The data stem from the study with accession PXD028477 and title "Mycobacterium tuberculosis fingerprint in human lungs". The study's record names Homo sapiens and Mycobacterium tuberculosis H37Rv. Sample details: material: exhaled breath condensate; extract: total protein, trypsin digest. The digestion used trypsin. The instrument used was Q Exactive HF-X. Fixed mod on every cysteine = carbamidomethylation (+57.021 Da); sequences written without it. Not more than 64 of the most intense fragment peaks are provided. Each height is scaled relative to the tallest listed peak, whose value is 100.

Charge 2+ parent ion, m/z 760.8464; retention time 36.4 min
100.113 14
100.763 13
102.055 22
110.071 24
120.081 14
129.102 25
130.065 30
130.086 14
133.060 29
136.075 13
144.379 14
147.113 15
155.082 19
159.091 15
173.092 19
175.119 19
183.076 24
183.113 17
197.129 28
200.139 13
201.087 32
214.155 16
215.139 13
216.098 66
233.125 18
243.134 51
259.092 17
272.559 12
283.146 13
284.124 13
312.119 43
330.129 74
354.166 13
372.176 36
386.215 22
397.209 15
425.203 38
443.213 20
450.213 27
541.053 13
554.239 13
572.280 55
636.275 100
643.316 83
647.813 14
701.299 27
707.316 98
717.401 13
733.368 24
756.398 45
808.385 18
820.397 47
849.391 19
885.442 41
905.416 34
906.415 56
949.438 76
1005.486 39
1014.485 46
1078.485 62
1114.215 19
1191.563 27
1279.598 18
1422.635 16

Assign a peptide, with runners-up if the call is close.
EAELEEIAGEGAM(+15.99)R 99%

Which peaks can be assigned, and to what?
a1	102.055
a2	173.092
y1	175.119
b2-H2O	183.076
b2	201.087
internal EL-CO	215.139
internal EL	243.134
internal EE	259.092
b3-H2O	312.119
b3	330.129
internal ELE-H2O	354.166
internal ELE	372.176
y4-CH4SO	386.215
b4-H2O	425.203
b4	443.213
y4	450.213
y6-CH4SO	572.280
y6	636.275
y7-CH4SO	643.316
b6	701.299
y7	707.316
y8-CH4SO	756.398
y8	820.397
y9-CH4SO	885.442
y9	949.438
y10-CH4SO	1014.485
y10	1078.485
y11	1191.563

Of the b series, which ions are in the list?
b2, b3, b4 and b6.

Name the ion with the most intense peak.
It is y6 at m/z 636.275: the last 6 residues (GEGAMR), charge 1+.

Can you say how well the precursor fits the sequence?
The theoretical m/z is 760.8485, which gives an error of -2.8 ppm.